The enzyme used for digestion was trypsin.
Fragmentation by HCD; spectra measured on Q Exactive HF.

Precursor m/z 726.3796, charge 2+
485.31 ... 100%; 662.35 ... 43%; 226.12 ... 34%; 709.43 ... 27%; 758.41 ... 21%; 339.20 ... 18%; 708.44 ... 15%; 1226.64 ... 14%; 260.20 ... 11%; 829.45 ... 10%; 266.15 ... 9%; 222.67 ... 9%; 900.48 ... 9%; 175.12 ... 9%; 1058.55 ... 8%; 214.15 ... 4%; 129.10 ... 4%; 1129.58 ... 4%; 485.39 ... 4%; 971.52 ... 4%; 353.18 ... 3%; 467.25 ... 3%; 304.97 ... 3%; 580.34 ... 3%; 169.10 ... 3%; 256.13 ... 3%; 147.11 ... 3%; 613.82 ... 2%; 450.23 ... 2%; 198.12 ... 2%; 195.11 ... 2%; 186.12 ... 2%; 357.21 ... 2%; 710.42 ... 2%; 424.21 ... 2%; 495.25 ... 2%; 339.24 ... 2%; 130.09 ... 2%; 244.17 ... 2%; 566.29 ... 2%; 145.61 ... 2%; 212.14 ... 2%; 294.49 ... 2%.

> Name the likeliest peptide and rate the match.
{"GAPPASAAAPASGASLR": "99%"}

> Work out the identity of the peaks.
175.12 [y1], 758.41 [y8], 829.45 [y9], 900.48 [y10], 971.52 [y11], 1058.55 [y12], 1129.58 [y13], 1226.64 [y14], 613.82 [y14^2], 662.35 [y15^2], 226.12 [b3], 198.12 [a3], 266.15 [int(APP)], 353.18 [int(PPAS)], 424.21 [int(PPASA)], 495.25 [int(PPASAA)]

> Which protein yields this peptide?
Testis development-related protein (Tdrp, Q8C5P7), residues 23 to 39.

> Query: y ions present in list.
y1, y8, y9, y10, y11, y12, y13, y14 and y15.